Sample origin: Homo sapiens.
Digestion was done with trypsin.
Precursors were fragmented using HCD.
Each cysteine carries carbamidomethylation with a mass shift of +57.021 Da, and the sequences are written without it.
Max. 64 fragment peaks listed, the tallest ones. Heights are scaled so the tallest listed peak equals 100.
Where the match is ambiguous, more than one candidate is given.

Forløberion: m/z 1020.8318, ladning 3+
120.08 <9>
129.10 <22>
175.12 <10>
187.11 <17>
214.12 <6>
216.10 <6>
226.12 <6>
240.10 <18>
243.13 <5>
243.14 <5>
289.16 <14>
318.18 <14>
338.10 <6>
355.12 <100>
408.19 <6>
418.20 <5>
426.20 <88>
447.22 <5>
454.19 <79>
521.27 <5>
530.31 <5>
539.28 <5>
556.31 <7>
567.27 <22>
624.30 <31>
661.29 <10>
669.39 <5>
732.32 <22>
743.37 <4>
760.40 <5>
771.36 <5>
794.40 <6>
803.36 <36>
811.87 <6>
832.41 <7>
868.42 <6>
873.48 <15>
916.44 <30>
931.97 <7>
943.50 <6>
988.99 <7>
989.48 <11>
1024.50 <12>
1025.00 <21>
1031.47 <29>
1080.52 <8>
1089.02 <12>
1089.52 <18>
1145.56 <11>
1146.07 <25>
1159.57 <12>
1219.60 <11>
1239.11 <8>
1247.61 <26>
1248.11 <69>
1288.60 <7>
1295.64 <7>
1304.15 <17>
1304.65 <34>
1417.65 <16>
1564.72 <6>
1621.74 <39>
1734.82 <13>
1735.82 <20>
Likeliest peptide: [Gln->pyro-Glu]-QQDVLGFLEANKIGFEEKDIAANEENR
P(correct): 99%
Chemical formula: C133H206N36O47; Mass error: -3.3 ppm; Matched intensity: 87%; Backbone bonds with an ion: 24 of 26; Source protein: Adapter SH3BGRL (SH3BGRL, O75368); Position in protein: 20-46; Taxon: Homo sapiens
Peak assignments: 175.12 -> y1, 289.16 -> y2, 418.20 -> y3, 661.29 -> y5, 732.32 -> y6, 803.36 -> y7, 916.44 -> y8, 1031.47 -> y9, 1159.57 -> y10, 1288.60 -> y11, 1417.65 -> y12, 1564.72 -> y13, 1621.74 -> y14, 1734.82 -> y15, 931.97 -> y16^2+, 988.99 -> y17^2+, 1024.50 -> y18^2+, 1089.02 -> y19^2+, 1145.56 -> y20^2+, 1247.61 -> y22^2+, 1304.15 -> y23^2+, 240.10 -> b2, 355.12 -> b3, 454.19 -> b4, 567.27 -> b5, 624.30 -> b6, 771.36 -> b7, 1080.52 -> y19-NH3^2+, 1239.11 -> y22-NH3^2+, 1295.64 -> y23-NH3^2+, 338.10 -> b3-NH3, 426.20 -> a4, 539.28 -> a5, 743.37 -> a7, 243.13 -> int. LE, 243.14 -> int. NK, 318.18 -> int. LGF, 447.22 -> int. GFLE, 120.08 -> imm. F, 989.48 -> y17^2+ M+1, 1025.00 -> y18^2+ M+1, 1089.52 -> y19^2+ M+1, 1146.07 -> y20^2+ M+1, 1248.11 -> y22^2+ M+1, 1304.65 -> y23^2+ M+1, 1735.82 -> y15 M+1